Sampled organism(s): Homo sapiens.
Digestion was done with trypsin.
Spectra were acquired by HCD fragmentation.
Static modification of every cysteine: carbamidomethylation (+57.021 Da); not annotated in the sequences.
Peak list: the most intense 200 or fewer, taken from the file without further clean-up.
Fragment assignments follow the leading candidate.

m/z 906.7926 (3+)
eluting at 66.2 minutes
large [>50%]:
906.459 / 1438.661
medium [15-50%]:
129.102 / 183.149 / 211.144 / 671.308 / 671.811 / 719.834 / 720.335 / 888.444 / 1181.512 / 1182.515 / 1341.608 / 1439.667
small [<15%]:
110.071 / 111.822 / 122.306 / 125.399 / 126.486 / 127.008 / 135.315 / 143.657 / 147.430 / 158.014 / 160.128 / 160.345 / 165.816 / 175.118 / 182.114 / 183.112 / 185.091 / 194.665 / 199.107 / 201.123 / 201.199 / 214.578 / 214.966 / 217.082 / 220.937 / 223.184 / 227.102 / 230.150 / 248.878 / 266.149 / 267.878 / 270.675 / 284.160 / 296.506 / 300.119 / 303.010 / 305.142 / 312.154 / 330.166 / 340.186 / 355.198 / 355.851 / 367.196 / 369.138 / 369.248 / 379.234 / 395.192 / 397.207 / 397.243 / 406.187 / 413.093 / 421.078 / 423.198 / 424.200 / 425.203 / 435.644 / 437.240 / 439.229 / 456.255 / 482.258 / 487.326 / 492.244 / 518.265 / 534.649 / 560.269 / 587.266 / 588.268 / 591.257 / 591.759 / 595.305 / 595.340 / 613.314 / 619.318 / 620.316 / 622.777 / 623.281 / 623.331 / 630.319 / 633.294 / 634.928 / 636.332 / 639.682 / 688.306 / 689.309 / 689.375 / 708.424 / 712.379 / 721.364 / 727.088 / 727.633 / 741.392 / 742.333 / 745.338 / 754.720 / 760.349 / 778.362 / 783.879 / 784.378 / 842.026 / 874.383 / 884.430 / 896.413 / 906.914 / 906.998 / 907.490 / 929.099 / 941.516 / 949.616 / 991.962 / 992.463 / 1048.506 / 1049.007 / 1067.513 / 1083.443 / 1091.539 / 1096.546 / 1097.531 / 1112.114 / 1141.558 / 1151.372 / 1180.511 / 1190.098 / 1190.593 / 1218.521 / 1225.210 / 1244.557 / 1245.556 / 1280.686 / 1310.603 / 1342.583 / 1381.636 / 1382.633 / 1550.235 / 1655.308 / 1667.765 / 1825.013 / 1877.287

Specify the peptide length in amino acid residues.
Residues: 25.

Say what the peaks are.
175.118 y1
183.112 int. LS-18
183.149 a2
185.091 int. PS
199.107 int. PE-28
201.123 int. LS
211.144 b2
217.082 int. SE
227.102 int. PE
230.150 int. TK
266.149 int. PSV-18
284.160 int. PSV
312.154 int. LSE-18
330.166 int. LSE
340.186 b3
397.243 int. PSVL
437.240 b4
439.229 y4-17
456.255 y4
595.340 a6
613.314 int. PSVLSE
622.777 y11^2+
623.281 y11^2+ isotope
623.331 b6
630.319 y6
671.308 y12^2+
671.811 y12^2+ isotope
689.375 b13^2+
719.834 y13^2+
720.335 y13^2+ isotope
745.338 y7
783.879 y14^2+
784.378 y14^2+ isotope
874.383 y8
991.962 y18^2+
992.463 y18^2+ isotope
1048.506 y19^2+
1049.007 y19^2+ isotope
1141.558 y21^2+
1190.098 y22^2+
1190.593 y22^2+ isotope
1244.557 y11
1245.556 y11 isotope
1280.686 b12
1341.608 y12
1438.661 y13
1439.667 y13 isotope

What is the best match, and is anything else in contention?
LPEPSVLSEVTKPPPCLEN[+0.9840]SSPPSR
Confidence: near certain, 99%

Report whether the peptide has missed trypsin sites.
No missed cleavages.

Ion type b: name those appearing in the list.
b2, b3, b4, b6, b12 and b13.

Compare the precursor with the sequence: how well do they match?
Compared with the calculated m/z (906.7933), the error amounts to -0.8 ppm.